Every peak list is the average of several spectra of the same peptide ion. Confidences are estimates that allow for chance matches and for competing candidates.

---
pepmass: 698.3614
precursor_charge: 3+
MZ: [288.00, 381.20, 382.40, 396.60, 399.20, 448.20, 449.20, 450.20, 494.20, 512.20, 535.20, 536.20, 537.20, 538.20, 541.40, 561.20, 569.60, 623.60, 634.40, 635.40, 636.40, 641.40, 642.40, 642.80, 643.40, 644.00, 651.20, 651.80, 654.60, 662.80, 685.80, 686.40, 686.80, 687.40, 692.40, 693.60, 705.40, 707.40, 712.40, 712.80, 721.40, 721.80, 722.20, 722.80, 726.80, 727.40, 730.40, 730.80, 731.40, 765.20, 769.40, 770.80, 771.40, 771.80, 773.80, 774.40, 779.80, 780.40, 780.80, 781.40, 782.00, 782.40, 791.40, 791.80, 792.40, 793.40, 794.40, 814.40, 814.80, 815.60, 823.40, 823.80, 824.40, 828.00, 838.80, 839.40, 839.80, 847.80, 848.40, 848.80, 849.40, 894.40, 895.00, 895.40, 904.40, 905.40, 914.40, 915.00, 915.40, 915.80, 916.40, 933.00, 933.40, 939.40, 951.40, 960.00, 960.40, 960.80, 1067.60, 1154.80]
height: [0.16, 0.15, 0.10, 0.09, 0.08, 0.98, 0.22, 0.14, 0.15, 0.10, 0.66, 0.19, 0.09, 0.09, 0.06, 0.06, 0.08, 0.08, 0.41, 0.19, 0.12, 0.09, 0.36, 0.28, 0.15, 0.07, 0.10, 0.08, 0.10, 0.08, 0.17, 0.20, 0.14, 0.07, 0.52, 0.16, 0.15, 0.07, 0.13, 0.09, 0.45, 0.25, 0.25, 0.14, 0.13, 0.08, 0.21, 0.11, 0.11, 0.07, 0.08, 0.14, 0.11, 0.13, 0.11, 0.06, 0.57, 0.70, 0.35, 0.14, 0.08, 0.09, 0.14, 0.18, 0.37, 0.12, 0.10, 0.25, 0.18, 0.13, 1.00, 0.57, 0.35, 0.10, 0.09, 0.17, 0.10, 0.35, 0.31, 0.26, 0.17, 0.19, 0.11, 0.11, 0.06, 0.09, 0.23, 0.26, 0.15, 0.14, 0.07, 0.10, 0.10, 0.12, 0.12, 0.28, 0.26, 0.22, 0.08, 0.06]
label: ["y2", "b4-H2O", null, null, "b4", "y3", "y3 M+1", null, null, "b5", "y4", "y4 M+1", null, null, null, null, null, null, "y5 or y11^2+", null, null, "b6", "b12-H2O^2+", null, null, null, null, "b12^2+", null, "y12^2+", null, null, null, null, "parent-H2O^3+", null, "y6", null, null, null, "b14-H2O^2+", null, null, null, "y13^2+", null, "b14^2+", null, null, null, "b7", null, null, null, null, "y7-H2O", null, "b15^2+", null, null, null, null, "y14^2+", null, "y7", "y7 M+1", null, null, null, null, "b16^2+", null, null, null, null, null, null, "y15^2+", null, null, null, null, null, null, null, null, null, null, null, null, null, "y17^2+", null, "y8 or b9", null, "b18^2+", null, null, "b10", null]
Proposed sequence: EVAVIEQGLQSFSAVSC[Carbamidomethyl]IR 99%
Modifications: carbamidomethylation on C17 | Formula: C90H149N25O30S | Backbone bonds with an ion: 13 of 18 | Stretches of unproven order: E1-V2, A3-V4, G8-Q10, S11-F12

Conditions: The sample originates from Danio rerio. Peptide fragmentation: CID. MS2 resolution: low (0.5 m/z tolerance).